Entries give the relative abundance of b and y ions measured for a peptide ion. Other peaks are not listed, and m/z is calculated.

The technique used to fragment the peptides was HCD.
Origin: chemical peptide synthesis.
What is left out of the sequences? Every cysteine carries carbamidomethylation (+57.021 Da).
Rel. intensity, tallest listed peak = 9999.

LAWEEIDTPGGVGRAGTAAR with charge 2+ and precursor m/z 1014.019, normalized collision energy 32
175.119; I=715 <y1>
246.156; I=86 <y2>
371.208; I=162 <b3>
475.262; I=126 <y5>
500.250; I=216 <b4>
535.297; I=800 <y12++>
546.299; I=260 <y6>
585.821; I=9999 <y13++>
629.293; I=347 <b5>
643.334; I=161 <y14++>
699.876; I=547 <y15++>
742.377; I=442 <b6>
759.422; I=124 <y8>
764.397; I=907 <y16++>
828.919; I=98 <y17++>
857.404; I=401 <b7>
921.958; I=448 <y18++>
957.477; I=311 <y19++>
958.452; I=151 <b8>
1069.586; I=283 <y12>
1170.634; I=660 <y13>
1268.616; I=438 <b12>
1285.661; I=114 <y14>
1656.830; I=91 <y17>
1852.919; I=141 <b19>

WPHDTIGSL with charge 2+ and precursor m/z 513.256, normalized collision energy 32
110.071; I=928 <imm(H)>
132.102; I=9999 <y1>
219.134; I=6327 <y2>
276.155; I=879 <y3>
284.139; I=540 <b2>
319.140; I=203 <b5++>
421.198; I=824 <b3>
447.709; I=227 <b8++>
536.225; I=621 <b4>
637.273; I=1830 <b5>
742.373; I=270 <y7>
750.357; I=1575 <b6>
807.378; I=2364 <b7>
839.426; I=524 <y8>
894.410; I=2043 <b8>

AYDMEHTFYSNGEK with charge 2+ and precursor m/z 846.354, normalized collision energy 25
147.113; I=6064 <y1>
333.177; I=3322 <y3>
350.135; I=8774 <b3>
541.749; I=3798 <y9++>
671.790; I=9662 <y11++>
697.315; I=5214 <y6>
729.304; I=9999 <y12++>
844.384; I=5390 <y7>
945.431; I=7031 <y8>
1082.490; I=7616 <y9>
1158.456; I=4006 <b9>
1211.533; I=3315 <y10>
1359.531; I=3242 <b11>

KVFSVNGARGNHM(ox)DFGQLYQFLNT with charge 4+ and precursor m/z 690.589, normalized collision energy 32
120.066; I=2121 <y1>
228.171; I=585 <b2>
234.108; I=3535 <y2>
347.193; I=469 <y3>
462.271; I=216 <b4>
472.238; I=420 <b13+++>
510.581; I=788 <b14+++>
559.604; I=256 <b15+++>
578.611; I=1348 <b16+++>
621.297; I=9999 <b17+++>
634.336; I=723 <b12++>
658.992; I=6728 <b18+++>
707.854; I=275 <b13++>
713.346; I=1293 <b19+++>
756.032; I=2088 <b20+++>
765.368; I=516 <b14++>
805.055; I=483 <b21+++>
842.750; I=373 <b22+++>
867.412; I=1924 <b16++>
931.442; I=5502 <b17++>
987.984; I=3886 <b18++>
1069.516; I=2478 <b19++>
1133.545; I=1639 <b20++>

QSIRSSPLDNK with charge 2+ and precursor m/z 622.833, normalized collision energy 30
147.113; I=2690 <y1>
261.156; I=7690 <y2>
376.183; I=1860 <y3>
485.283; I=484 <b4>
549.781; I=361 <b10++>
586.320; I=1006 <y5>
659.347; I=1614 <b6>
760.384; I=369 <y7>
869.484; I=3134 <b8>
984.511; I=9999 <b9>
1098.554; I=2005 <b10>

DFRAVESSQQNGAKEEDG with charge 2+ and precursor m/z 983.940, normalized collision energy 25
419.204; I=320 <b3>
577.246; I=1388 <y5>
589.309; I=636 <b5>
660.302; I=380 <b12++>
705.305; I=798 <y7>
718.352; I=1643 <b6>
759.868; I=511 <b14++>
805.384; I=471 <b7>
819.348; I=729 <y8>
824.390; I=3916 <b15++>
852.893; I=654 <y16++>
888.911; I=4240 <b16++>
892.416; I=446 <b8>
926.427; I=8993 <y17++>
946.424; I=9999 <b17++>
947.406; I=419 <y9>
1020.474; I=1065 <b9>
1148.533; I=762 <b10>
1249.529; I=604 <y12>
1262.576; I=616 <b11>
1319.597; I=389 <b12>
1390.635; I=806 <b13>

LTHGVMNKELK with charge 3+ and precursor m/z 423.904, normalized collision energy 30
147.113; I=4377 <y1>
176.603; I=81 <b3++>
205.113; I=84 <b4++>
215.139; I=2030 <b2>
259.171; I=344 <y4++>
260.197; I=5283 <y2>
352.198; I=771 <b3>
377.189; I=163 <b7++>
381.713; I=890 <y6++>
389.239; I=1877 <y3>
409.219; I=1510 <b4>
431.247; I=146 <y7++>
441.237; I=507 <b8++>
459.758; I=2430 <y8++>
505.758; I=847 <b9++>
508.288; I=2135 <b5>
517.334; I=2004 <y4>
528.287; I=9999 <y9++>
562.300; I=349 <b10++>
578.811; I=3579 <y10++>
631.377; I=2563 <y5>
639.328; I=652 <b6>
753.371; I=514 <b7>
762.418; I=2607 <y6>
861.486; I=756 <y7>
881.466; I=352 <b8>
918.508; I=5288 <y8>
1010.509; I=415 <b9>

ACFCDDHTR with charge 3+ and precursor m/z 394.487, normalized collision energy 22
175.119; I=177 <y1>
207.116; I=151 <y3++>
232.075; I=1471 <b2>
264.630; I=559 <y4++>
276.167; I=325 <y2>
322.143; I=147 <y5++>
379.143; I=60 <b3>
402.159; I=2029 <y6++>
413.226; I=397 <y3>
475.693; I=9999 <y7++>
528.253; I=338 <y4>
539.174; I=47 <b4>
555.708; I=2981 <y8++>
643.279; I=1503 <y5>
803.310; I=847 <y6>
950.378; I=65 <y7>